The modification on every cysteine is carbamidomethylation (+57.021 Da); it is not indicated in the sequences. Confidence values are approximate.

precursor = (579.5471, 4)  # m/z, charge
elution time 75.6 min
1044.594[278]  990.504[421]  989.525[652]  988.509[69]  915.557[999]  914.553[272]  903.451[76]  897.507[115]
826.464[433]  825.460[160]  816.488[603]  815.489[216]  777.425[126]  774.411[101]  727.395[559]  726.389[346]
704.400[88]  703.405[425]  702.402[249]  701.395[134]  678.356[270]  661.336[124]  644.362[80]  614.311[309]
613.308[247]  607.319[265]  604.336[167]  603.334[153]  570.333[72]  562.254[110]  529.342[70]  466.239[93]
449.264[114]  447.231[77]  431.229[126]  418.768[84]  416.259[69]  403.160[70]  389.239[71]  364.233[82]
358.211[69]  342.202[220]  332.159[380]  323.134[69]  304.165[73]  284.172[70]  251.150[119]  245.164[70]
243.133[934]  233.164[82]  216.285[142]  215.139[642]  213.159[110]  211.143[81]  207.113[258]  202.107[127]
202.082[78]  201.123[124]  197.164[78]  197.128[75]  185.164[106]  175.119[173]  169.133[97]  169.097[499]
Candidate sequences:
1) LHLNEAVSFSNLSELVDYHK | 0.99
Precursor error: -0.0 ppm
Matched intensity: 16%
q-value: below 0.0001
Protein's organism: Mus musculus
Order not shown by the fragments: L1-H2, S8-L12, H19-K20
Explained peaks: b2+ at 251.15, y2+ at 284.17, b5++ at 304.17, b3+ at 364.23, y3+ at 447.23, y4+ at 562.25, b5+ at 607.32, y16+++ at 613.31, y5+ at 661.34, b6+ at 678.36, y6+ at 774.41, b7+ at 777.43, y7+ at 903.45, y8+ at 990.50

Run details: The specimen is from Mus musculus. Proteins were cut into peptides with trypsin. Fragmentation type: HCD.